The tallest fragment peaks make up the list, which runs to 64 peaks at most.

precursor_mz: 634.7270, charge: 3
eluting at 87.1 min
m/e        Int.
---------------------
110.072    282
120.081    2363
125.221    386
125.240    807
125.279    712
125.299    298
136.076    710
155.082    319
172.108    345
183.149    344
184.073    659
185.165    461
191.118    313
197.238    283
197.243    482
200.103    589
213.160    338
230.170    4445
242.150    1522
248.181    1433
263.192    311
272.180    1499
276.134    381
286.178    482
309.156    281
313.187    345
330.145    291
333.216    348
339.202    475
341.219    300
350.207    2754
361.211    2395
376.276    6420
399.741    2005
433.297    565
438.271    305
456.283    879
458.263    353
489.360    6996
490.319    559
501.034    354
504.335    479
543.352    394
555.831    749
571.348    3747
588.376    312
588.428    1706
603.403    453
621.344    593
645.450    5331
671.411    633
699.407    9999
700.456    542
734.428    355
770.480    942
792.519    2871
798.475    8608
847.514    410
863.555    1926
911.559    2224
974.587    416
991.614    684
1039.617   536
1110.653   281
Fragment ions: y1 = 376.28, y2 = 489.36, y3 = 588.43, y4 = 645.45, y5 = 792.52, y6 = 863.56, y7 = 991.61, b1 = 361.21, b2 = 458.26, b3 = 571.35, b4 = 699.41, b5 = 798.48, b6 = 911.56, b7 = 1039.62, b8 = 1110.65, y7-NH3 = 974.59, a1 = 333.22, a3 = 543.35, a4 = 671.41, a5 = 770.48, int QA-CO = 172.11, int VI-CO = 185.17, int QA = 200.10, int VI = 213.16, int IQ = 242.15, int AFG = 276.13, int IQA = 313.19, int PIQ = 339.20, int IQV = 341.22, int PIQV = 438.27, immonium F = 120.08, intact tag = 230.17
Best candidate: [+229.1629]-MPIQVIQAFGVLK[+229.1629]
How sure: firm, 99%
Not ruled out: none in contention
Formula: C84[13C]8H154N18[15N]2O20S | Calculated mass: 1901.1578 Da | Precursor mass error: +0.7 ppm | Cleavages seen: 12 of 12 | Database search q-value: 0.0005 | Precursor neutral mass: 1901.159 Da | Order taken from the database: none

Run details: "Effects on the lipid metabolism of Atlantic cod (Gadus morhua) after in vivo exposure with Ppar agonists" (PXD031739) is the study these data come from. Sample source (organism): Gadus morhua. The digestion used trypsin. Peptides were fragmented with HCD and the spectra were recorded on Q Exactive.